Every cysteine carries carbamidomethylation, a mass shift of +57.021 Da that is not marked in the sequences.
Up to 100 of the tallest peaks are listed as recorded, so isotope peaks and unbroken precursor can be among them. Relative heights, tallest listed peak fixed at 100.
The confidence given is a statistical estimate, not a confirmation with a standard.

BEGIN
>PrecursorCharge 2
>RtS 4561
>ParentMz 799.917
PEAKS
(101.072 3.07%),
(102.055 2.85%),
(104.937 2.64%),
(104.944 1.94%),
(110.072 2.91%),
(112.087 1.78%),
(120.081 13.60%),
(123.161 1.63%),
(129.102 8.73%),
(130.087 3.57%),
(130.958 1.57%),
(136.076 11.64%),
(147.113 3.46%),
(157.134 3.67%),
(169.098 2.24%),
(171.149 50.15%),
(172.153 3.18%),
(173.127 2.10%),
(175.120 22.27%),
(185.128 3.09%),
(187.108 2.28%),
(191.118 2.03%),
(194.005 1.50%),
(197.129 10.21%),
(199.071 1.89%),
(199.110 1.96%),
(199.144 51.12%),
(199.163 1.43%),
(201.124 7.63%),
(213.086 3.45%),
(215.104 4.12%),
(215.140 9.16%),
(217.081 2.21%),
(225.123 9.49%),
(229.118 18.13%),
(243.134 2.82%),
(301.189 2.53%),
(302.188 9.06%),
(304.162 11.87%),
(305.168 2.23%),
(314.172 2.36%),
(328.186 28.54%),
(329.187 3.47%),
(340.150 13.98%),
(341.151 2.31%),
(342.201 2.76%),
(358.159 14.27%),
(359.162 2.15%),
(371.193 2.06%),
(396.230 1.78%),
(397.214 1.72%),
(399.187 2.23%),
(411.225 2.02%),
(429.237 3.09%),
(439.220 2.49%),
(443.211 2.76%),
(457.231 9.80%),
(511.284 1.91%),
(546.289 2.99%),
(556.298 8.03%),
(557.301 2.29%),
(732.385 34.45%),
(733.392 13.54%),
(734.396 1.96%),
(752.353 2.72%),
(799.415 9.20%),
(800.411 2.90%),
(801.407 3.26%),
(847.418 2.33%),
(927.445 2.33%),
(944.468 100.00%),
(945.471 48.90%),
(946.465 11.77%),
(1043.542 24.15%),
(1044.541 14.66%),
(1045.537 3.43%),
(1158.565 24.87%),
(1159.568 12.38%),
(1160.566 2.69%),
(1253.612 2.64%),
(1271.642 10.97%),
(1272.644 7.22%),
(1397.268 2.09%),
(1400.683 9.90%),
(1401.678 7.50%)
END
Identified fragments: y1 +R (175.120), y2 +E (304.162), y4 +LE (546.289), y6 +SV (732.385), y7 +D (847.418), y8 +P (944.468), y9 +V (1043.542), y10 +D (1158.565), y11 +L (1271.642), y12 +E (1400.683), b2 +VV (199.144), b3 +E (328.186), b5 +LD (556.298), y8-NH3 (927.445), a2 (171.149), internal SV-H2O (169.098), internal SV (187.108), internal VP (197.129), internal VE-CO (201.124), internal PD (213.086), internal DV (215.104), internal EL-CO (215.140), internal EL-H2O (225.123), internal VE (229.118), internal EL (243.134), internal ELD-H2O (340.150), internal VEL (342.201), internal ELD (358.159), internal VPDS (399.187), internal SVLE (429.237), internal VELD (457.231), imm(E) (102.055), imm(R-NH3) (112.087), a2 iso1 (172.153), y2 iso1 (305.168), b3 iso1 (329.187), internal ELD-H2O iso1 (341.151), internal ELD iso1 (359.162), b5 iso1 (557.301), y6 iso1 (733.392), y6 iso2 (734.396), y8 iso1 (945.471), y9 iso1 (1044.541), y9 iso2 (1045.537), y10 iso1 (1159.568), y10 iso2 (1160.566), y11 iso1 (1272.644), y12 iso1 (1401.678)
Proposed sequence: VVELDVPDSVLEER - 0.99
Modifications: none
Formula: C69H115N17O26
Monoisotopic mass: 1597.8199 Da
Matched intensity: 82%
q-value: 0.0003
From protein: Adenylate kinase active site lid domain-containing protein (PTTT1_LOCUS12853, A0A8J9T915)
Residues: 108-121
Protein's organism: Phaeodactylum tricornutum
Precursor neutral mass: 1597.819 Da

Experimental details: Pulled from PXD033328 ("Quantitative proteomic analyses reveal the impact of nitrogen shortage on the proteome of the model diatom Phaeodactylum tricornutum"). Biological source: Phaeodactylum tricornutum. Sample conditions: strain: Pt1 CCMP2561; material: cells; time: 7 days. Peptides were produced with trypsin as the protease. MS/MS on Q Exactive HF, fragmentation by HCD.